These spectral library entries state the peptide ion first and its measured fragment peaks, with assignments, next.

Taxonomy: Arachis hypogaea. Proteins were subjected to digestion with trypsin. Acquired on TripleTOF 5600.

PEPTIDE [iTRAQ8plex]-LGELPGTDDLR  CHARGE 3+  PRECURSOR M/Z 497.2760
102.054 = 2193 = imm. E;
110.071 = 3210;
136.076 = 6189;
138.036 = 1821;
139.086 = 1639;
143.102 = 3217;
145.106 = 3284;
147.107 = 2367;
153.108 = 4453;
155.081 = 1642;
158.092 = 2191 = y1-NH3;
163.109 = 1394;
175.119 = 6547 = y1;
201.124 = 1648;
201.182 = 7531;
203.183 = 3223;
205.192 = 2308;
215.123 = 1707;
217.079 = 1696;
217.091 = 1333;
219.193 = 4932;
221.192 = 1500;
230.068 = 2609;
259.093 = 2122;
288.203 = 8456 = y2;
304.224 = 1523;
305.208 = 3154;
371.145 = 1147;
376.246 = 9999;
380.144 = 1265;
390.297 = 1624 = a1;
418.296 = 6021 = b1;
419.247 = 3362;
420.234 = 7346;
434.250 = 1273;
437.246 = 2065;
442.261 = 1225;
451.310 = 3746;
451.331 = 3246;
475.317 = 2496 = b2;
489.332 = 3154;
489.358 = 1531;
508.340 = 1715;
519.315 = 1759;
520.295 = 2489;
550.300 = 2180;
550.382 = 1875;
566.289 = 1937;
566.311 = 1572;
576.347 = 1996;
576.366 = 2056 = a3;
581.326 = 1148;
595.372 = 2056;
604.341 = 4957;
604.366 = 6059 = b3;
653.308 = 3490;
653.333 = 2880;
653.350 = 1223;
667.379 = 1314;
676.331 = 4039 = y6;
695.373 = 1505;
773.367 = 1639;
773.384 = 1827 = y7;
773.408 = 1759
Conf.: 99%

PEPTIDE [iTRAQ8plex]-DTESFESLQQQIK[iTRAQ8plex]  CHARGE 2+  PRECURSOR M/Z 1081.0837
141.097 = 2429;
143.101 = 6943;
147.108 = 2658;
159.103 = 1972;
163.102 = 1983;
201.181 = 8430;
203.184 = 2744;
219.190 = 9086;
221.196 = 2336;
240.102 = 1547;
289.197 = 3310;
305.210 = 4879 = intact tag;
368.159 = 1555;
376.256 = 1764;
420.226 = 5768;
420.246 = 8004 = b1;
445.273 = 1599;
451.316 = 9999 = y1;
451.336 = 5773;
468.266 = 3083;
468.284 = 2487;
521.277 = 2477;
521.296 = 1547 = b2;
544.344 = 1596;
564.391 = 1764;
564.408 = 3603 = y2;
622.341 = 1536 = a3;
636.289 = 1972;
650.331 = 4652 = b3;
692.453 = 1536 = y3;
732.396 = 1595;
737.355 = 2647 = b4;
785.414 = 1754;
819.490 = 2477;
820.534 = 1743 = y4;
825.415 = 2296;
857.424 = 1591;
867.461 = 1766;
881.483 = 1829;
884.431 = 2250 = b5;
895.456 = 3756;
918.499 = 1812;
948.609 = 2259;
967.495 = 1770;
1013.454 = 2658 = b6;
1013.494 = 7632;
1021.631 = 5336;
1059.508 = 2280;
1100.529 = 4475;
1148.689 = 4188 = y7;
1185.569 = 2248;
1195.604 = 2854;
1213.602 = 2211 = b8;
1214.586 = 1656;
1277.727 = 2103 = y8;
1341.698 = 1983;
1342.643 = 2418;
1343.667 = 2019;
1438.735 = 1812;
1469.688 = 1540 = b10;
1469.779 = 1764;
1470.718 = 2974;
2001.116 = 1751;
2142.108 = 7867
Conf.: 99%

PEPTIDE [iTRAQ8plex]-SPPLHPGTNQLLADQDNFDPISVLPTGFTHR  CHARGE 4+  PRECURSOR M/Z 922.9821
110.071 = 1261 = imm. H;
136.073 = 1772;
143.101 = 1994;
145.106 = 1108;
147.109 = 1474;
159.090 = 1485;
160.088 = 1326;
163.105 = 2203;
175.116 = 2529 = y1;
183.150 = 1697;
201.181 = 2593;
219.190 = 2861;
221.195 = 1184;
259.091 = 1700;
280.171 = 1257;
290.116 = 1474;
304.162 = 1257;
305.207 = 1406;
323.221 = 1991;
374.226 = 1407;
376.245 = 1620;
376.258 = 1643;
379.230 = 1194;
392.243 = 2766 = b1;
437.183 = 1318;
451.316 = 2445;
539.320 = 1761;
583.335 = 1622;
617.327 = 1202 = y5;
755.378 = 1114;
798.392 = 1350 = y7-NH3;
815.412 = 9999 = y7;
815.439 = 6425;
816.396 = 1791;
836.461 = 1180;
836.481 = 1329 = b5;
836.507 = 1929;
881.436 = 1344;
881.488 = 1326;
928.502 = 1708 = y8;
928.528 = 1994;
929.493 = 1246;
994.550 = 2063;
1007.603 = 1319;
1026.514 = 1557;
1027.586 = 1921 = y9;
1108.548 = 1169;
1114.581 = 3476;
1114.613 = 1257 = y10;
1114.656 = 1399;
1125.566 = 1180 = b18²⁺;
1125.591 = 1555;
1174.581 = 1121 = b19-NH3²⁺;
1282.658 = 1262;
1324.731 = 4401 = y12;
1333.742 = 1638 = b10;
1446.786 = 3103 = b11;
1446.855 = 1333;
1559.889 = 3571 = b12;
1630.925 = 1846 = b13;
1745.938 = 1911 = b14;
1844.973 = 3069;
2103.032 = 1637;
2365.190 = 3288 = b19
Conf.: 99%

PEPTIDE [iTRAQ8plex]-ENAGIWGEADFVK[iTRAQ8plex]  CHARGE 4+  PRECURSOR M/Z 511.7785
130.063 = 2641;
132.077 = 1514;
136.074 = 2414;
141.096 = 1946;
143.101 = 1827;
145.105 = 2297;
147.110 = 1863;
153.104 = 2075;
159.089 = 5986 = imm. W;
201.180 = 5395;
203.181 = 2182;
219.189 = 4726;
305.209 = 2866 = intact tag;
323.221 = 5268;
330.183 = 792;
356.117 = 745;
364.247 = 1017;
373.153 = 795;
376.245 = 939;
403.225 = 908;
404.275 = 677;
414.270 = 823;
418.298 = 3332;
419.237 = 939;
434.250 = 1263 = b1;
434.275 = 1028;
442.269 = 1277 = y5²⁺;
451.314 = 9999 = y1;
451.338 = 1489;
459.286 = 857;
483.327 = 938;
489.319 = 1027;
489.336 = 1935;
491.302 = 857;
494.268 = 1367;
508.324 = 1703;
548.297 = 2907 = b2;
550.383 = 1396 = y2;
559.217 = 1023;
562.347 = 795;
564.407 = 814;
568.365 = 1130;
568.848 = 677;
580.357 = 1252;
590.377 = 684;
602.428 = 858;
619.348 = 1601;
659.335 = 709 = b4-NH3;
676.329 = 1158;
676.350 = 2053 = b4;
676.378 = 2182;
713.346 = 821;
719.444 = 677;
733.396 = 688;
761.439 = 1371 = a5;
775.409 = 797;
789.453 = 1610 = b5;
790.474 = 677;
794.527 = 746;
812.477 = 1021 = y4;
816.515 = 1374;
975.540 = 627;
1001.530 = 820;
1022.651 = 2741
Conf.: 99%